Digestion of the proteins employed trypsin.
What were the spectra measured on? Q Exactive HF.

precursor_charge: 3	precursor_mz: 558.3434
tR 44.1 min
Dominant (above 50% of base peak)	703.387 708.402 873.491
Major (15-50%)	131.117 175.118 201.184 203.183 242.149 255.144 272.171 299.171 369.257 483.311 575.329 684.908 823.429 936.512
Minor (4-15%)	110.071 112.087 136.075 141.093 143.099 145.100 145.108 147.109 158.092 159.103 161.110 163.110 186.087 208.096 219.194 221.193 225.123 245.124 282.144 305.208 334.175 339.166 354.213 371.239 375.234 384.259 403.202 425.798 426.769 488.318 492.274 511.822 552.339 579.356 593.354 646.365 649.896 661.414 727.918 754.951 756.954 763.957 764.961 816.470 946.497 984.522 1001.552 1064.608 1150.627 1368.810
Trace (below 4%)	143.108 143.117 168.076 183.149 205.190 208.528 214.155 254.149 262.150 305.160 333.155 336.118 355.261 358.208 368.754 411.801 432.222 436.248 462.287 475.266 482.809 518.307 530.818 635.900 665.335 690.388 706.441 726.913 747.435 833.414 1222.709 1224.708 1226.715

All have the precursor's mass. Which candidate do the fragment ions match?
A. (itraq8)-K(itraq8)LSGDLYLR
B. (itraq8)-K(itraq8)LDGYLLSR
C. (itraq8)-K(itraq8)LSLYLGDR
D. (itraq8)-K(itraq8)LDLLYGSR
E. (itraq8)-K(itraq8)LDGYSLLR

The answer is B, (itraq8)-K(itraq8)LDGYLLSR. b and y ion matches: 5 for A, 14 for B, 5 for C, 9 for D and 10 for E.

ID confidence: confident, 99%
Peak labels: 112.087 immonium R-NH3 | 136.075 immonium Y | 158.092 y1-NH3+ | 175.118 y1+ | 245.124 y2-NH3+ | 262.150 y2+ | 334.175 GYL internal | 336.118 DGY internal | 358.208 y3-NH3+ | 369.257 b1++ | 375.234 y3+ | 425.798 b2++ | 483.311 b3++ | 488.318 y4+ | 511.822 b4++ | 552.339 p-H2O+++ | 593.354 b5++ | 649.896 b6++ | 690.388 y6-H2O+ | 706.441 b7++ | 708.402 y6+ | 823.429 y7+ | 936.512 y8+